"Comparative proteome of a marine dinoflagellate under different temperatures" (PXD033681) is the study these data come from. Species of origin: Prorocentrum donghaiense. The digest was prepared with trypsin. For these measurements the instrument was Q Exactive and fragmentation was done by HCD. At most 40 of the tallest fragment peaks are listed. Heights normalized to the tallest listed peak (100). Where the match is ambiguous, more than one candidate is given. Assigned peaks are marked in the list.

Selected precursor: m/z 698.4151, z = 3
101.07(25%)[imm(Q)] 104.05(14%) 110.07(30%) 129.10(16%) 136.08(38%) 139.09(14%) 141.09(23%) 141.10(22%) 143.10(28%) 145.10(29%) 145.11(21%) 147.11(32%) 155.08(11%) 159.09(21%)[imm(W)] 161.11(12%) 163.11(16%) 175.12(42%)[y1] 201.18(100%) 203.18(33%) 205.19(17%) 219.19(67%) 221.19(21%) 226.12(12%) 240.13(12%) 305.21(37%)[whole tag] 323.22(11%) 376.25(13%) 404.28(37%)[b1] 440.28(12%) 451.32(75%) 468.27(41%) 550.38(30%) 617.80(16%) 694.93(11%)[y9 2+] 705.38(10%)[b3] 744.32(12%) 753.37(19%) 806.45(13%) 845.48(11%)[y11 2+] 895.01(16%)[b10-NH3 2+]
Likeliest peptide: [iTRAQ8plex]-VWDK[iTRAQ8plex]NEAQILLR (fairly confident, 90%)
Modifications: an iTRAQ 8-plex tag on the N-terminus and an iTRAQ 8-plex tag on K4
Elemental formula: C81[13C]14H157N25[15N]2O25
Explained intensity: 21%
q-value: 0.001
From protein: DNA topoisomerase (PCOR1329_LOCUS33758, A0ABN9SYD0)